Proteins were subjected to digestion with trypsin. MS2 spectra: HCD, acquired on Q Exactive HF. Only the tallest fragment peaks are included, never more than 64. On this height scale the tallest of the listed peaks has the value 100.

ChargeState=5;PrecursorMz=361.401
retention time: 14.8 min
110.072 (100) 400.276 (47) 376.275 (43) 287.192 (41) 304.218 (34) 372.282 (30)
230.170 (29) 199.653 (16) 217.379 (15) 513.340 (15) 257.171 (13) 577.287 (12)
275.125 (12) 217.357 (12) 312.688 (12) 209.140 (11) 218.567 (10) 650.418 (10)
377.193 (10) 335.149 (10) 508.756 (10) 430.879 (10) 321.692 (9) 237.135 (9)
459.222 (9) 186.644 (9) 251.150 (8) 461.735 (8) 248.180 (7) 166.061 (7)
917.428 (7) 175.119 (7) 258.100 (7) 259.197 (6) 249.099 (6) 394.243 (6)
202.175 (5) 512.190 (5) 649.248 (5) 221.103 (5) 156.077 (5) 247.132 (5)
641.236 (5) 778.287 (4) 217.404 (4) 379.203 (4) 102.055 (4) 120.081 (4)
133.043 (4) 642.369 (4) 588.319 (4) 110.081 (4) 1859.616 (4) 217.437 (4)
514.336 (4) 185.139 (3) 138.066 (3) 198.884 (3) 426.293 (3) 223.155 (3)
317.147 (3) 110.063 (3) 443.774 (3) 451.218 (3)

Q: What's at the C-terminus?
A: Lysine, written K.

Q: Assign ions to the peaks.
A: 102.055 imm E; 110.072 imm H; 133.043 imm C(cam); 209.140 internal HV-28; 223.155 internal IH-28; 230.170 tag ion; 237.135 internal HV; 247.132 internal HH-28; 251.150 internal IH; 257.171 y(2)(2+); 259.197 a(1); 275.125 internal HH; 287.192 b(1); 312.688 y(3)-18(2+); 321.692 y(3)(2+); 372.282 a(2); 376.275 y(1); 379.203 y(4)(2+); 394.243 b(5)(2+); 400.276 b(2); 430.879 b(9)(3+); 443.774 b(6)(2+); 459.222 y(5)(2+); 508.756 y(6)(2+); 512.190 internal HVC(cam)D; 513.340 y(2); 577.287 y(7)(2+); 642.369 y(3); 650.418 b(4); 917.428 y(5)

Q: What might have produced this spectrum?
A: (tmt)-GIIHHVC(cam)DEHK(tmt) (99%)